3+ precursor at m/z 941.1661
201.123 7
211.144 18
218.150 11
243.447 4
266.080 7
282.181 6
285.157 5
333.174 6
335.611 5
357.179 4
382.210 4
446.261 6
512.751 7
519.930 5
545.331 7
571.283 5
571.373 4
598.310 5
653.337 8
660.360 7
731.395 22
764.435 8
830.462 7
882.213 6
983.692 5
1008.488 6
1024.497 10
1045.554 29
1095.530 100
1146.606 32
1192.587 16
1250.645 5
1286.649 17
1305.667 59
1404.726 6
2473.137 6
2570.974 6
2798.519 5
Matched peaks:
| m/z | ion |
|---|---|
| 218.150 | y2 |
| 333.174 | y3 |
| 446.261 | y4 |
| 545.331 | y5 |
| 660.360 | y6 |
| 731.395 | y7 |
| 830.462 | y8 |
| 1045.554 | y10 |
| 1146.606 | y11 |
| 1024.497 | b8 |
| 512.751 | b8^2 |
| 1095.530 | b9 |
| 1192.587 | b10 |
| 1305.667 | b11 |
| 653.337 | b11^2 |
| 1404.726 | b12 |
| 201.123 | y2-17 |
| 1286.649 | y13-18 |
| 211.144 | int. PL |
| 282.181 | int. APL |
Rank 1: (+43.01)-KFEQGFIMAPLVLSATNTVADVIDAK
Confidence: 0.70
Not ruled out: anything else 0.30

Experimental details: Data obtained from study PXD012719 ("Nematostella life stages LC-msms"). The sample under study is from Nematostella vectensis. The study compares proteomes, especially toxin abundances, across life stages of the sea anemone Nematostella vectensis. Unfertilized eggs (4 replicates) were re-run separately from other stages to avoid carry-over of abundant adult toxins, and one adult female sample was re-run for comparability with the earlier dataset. Digested with trypsin. MS instrument: Q Exactive. Processing: isotope clusters collapsed and converted to charge 1; other peaks left as measured.